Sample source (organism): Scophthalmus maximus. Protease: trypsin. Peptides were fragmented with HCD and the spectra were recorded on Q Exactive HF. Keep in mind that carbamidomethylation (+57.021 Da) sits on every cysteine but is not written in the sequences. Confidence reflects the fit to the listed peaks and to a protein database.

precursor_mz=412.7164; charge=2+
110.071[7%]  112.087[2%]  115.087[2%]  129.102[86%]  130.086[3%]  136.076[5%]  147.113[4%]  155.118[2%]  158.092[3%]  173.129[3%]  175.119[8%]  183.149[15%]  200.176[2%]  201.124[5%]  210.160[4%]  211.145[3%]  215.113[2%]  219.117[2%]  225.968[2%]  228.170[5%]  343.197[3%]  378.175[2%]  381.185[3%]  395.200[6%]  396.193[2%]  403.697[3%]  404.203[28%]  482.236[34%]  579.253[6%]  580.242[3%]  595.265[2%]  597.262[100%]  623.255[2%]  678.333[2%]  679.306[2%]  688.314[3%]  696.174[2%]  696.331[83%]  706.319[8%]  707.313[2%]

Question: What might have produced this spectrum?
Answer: KVDSYGR, confident, 99%

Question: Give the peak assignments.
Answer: 597.26: y5, 696.33: y6, 482.24: y4, 404.20: parent-NH3(2+), 175.12: y1, 395.20: y3, 579.25: y5-H2O, 228.17: b2, 136.08: immonium Y, 210.16: b2-H2O, 580.24: y5-NH3, 211.15: b2-NH3, 343.20: b3, 158.09: y1-NH3, 200.18: a2, 215.11: y2-NH3, 378.18: y3-NH3, 112.09: immonium R-NH3, 679.31: y6-NH3